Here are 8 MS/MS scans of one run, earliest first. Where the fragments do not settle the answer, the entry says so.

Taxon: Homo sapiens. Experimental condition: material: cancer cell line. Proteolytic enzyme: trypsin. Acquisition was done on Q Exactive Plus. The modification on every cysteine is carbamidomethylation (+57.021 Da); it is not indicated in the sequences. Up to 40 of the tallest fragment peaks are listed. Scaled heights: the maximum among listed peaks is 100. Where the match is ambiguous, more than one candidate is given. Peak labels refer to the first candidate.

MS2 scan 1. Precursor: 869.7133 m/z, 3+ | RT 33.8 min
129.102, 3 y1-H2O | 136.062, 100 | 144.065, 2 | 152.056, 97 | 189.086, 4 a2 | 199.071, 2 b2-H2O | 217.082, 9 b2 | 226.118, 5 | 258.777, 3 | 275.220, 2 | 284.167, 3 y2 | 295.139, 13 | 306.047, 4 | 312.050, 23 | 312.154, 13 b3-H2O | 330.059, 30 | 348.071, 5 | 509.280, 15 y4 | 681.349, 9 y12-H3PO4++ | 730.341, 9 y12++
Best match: DTLSNPQS(+79.97)PQPSPYNS(+79.97)PKPQHK, 0.25; or DTLSNPQS(+79.97)PQPS(+79.97)PYNSPKPQHK, 0.25
Localization is not certain.

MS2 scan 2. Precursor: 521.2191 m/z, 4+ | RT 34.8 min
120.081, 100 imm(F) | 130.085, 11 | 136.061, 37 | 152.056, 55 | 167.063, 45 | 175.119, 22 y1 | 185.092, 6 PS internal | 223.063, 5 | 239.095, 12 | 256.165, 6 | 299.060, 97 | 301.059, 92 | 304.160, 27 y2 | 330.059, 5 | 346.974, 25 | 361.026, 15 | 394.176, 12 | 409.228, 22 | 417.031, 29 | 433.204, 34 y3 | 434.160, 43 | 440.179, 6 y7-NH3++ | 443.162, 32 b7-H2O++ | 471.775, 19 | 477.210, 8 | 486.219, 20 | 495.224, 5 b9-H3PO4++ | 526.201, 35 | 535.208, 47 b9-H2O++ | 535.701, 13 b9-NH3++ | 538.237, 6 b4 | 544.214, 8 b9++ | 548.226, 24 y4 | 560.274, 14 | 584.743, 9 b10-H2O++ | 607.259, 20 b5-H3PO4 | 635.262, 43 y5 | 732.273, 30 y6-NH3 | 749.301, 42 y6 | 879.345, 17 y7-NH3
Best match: ERDHS(+79.97)PTPSVFNSDEER, 0.75; or ERDHSPT(+79.97)PSVFNSDEER, 0.20
Localization is not certain.
Taxon: Homo sapiens

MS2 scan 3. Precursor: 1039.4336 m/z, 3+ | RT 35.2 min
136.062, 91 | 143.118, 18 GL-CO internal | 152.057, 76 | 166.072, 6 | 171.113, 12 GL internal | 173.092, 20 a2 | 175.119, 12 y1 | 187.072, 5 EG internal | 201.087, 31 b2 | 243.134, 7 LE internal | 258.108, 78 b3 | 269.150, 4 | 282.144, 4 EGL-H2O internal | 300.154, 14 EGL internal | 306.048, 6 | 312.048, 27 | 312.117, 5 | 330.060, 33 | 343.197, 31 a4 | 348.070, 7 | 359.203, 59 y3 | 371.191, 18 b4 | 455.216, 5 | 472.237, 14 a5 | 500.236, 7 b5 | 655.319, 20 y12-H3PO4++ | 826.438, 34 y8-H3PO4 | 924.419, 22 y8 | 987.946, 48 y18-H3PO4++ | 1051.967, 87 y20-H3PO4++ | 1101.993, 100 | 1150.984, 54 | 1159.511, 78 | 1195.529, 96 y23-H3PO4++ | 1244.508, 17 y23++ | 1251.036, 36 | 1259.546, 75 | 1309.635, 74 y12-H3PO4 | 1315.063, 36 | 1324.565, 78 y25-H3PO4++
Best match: AEGLEEADTGASGCHSHPEEQPTSIS(+79.97)PSR, 0.70; or AEGLEEADTGASGCHSHPEEQPTS(+79.97)ISPSR, 0.15; or AEGLEEADTGASGCHSHPEEQPT(+79.97)SISPSR, 0.05
Localization is not certain.
Taxon: Homo sapiens

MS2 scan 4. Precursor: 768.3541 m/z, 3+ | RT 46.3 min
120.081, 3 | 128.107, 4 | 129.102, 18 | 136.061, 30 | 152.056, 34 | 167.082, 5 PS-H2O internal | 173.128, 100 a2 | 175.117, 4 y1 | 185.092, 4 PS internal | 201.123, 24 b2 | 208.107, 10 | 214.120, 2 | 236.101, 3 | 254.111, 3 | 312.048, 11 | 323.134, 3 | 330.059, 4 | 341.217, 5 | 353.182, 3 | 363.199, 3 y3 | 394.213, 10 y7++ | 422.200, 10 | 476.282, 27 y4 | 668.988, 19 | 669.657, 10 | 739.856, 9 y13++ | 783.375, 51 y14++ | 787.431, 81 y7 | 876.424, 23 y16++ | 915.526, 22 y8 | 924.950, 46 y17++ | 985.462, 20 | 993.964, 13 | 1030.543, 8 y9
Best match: SISS(+79.97)PSVSSETMDKPVDLSTR, 0.70; or SIS(+79.97)SPSVSSETMDKPVDLSTR, 0.25
Localization is not certain.
Taxon: Homo sapiens

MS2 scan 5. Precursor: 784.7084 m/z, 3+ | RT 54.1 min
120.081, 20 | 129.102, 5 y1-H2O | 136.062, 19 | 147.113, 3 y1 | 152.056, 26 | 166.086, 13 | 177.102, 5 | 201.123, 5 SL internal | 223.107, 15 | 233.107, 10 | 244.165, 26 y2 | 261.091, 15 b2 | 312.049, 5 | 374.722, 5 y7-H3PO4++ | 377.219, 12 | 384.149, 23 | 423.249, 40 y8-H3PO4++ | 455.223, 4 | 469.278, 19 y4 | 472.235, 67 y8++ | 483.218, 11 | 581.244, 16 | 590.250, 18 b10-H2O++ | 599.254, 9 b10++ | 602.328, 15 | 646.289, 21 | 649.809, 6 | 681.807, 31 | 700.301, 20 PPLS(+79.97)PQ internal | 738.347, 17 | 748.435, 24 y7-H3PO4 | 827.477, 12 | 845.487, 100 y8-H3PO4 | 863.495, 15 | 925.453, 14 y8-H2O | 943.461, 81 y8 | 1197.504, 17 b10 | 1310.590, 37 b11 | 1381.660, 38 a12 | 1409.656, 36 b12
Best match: MESMNRPYTSLVPPLS(+79.97)PQPK, 0.90
PTMs: phosphorylation on S16 | Matched intensity: 66% | Taxon: Homo sapiens

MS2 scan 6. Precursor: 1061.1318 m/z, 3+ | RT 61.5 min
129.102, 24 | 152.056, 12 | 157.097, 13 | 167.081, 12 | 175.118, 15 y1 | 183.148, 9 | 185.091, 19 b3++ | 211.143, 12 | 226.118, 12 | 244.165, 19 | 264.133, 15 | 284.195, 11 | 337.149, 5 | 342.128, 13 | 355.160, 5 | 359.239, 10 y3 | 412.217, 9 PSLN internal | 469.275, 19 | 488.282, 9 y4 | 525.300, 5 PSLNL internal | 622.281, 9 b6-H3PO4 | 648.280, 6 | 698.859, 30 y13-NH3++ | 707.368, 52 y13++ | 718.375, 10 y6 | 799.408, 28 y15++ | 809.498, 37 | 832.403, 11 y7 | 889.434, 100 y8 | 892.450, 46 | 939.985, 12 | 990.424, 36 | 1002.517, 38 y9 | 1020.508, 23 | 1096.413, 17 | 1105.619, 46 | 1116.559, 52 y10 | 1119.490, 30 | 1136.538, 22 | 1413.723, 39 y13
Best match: (-17.03)-QEKPSS(+79.97)PS(+79.97)PMPSSTPSPSLNLGNTEEAIR, 0.30; or (-17.03)-QEKPS(+79.97)SPS(+79.97)PMPSSTPSPSLNLGNTEEAIR, 0.15; or (-17.03)-QEKPSS(+79.97)PSPMPSST(+79.97)PSPSLNLGNTEEAIR, 0.10; or (-17.03)-QEKPSSPS(+79.97)PMPSST(+79.97)PSPSLNLGNTEEAIR, 0.05
Localization is not certain.

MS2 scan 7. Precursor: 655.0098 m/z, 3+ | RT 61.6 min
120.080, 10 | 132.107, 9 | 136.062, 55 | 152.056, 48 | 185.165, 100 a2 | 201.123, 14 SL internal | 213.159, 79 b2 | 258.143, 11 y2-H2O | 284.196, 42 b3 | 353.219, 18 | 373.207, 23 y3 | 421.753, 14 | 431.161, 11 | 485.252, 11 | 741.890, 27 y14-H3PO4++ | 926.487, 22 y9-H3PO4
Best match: VLAVSLINEALDKGS(+79.97)PEK, 0.90
PTMs: phosphorylation on S15 | Matched intensity: 64% | Taxon: Homo sapiens

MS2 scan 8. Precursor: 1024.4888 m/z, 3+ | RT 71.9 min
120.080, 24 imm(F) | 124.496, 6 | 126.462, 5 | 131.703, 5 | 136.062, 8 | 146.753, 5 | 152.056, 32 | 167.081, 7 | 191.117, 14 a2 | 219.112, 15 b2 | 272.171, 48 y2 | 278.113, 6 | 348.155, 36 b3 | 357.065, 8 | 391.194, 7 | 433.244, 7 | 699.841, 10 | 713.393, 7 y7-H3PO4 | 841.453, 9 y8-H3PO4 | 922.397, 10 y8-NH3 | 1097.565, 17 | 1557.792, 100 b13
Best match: FAELPEFRPEEVLPS(+79.97)PTLQSLATS(+79.97)PR, 0.50; or FAELPEFRPEEVLPSPT(+79.97)LQSLATS(+79.97)PR, 0.05
Localization is not certain.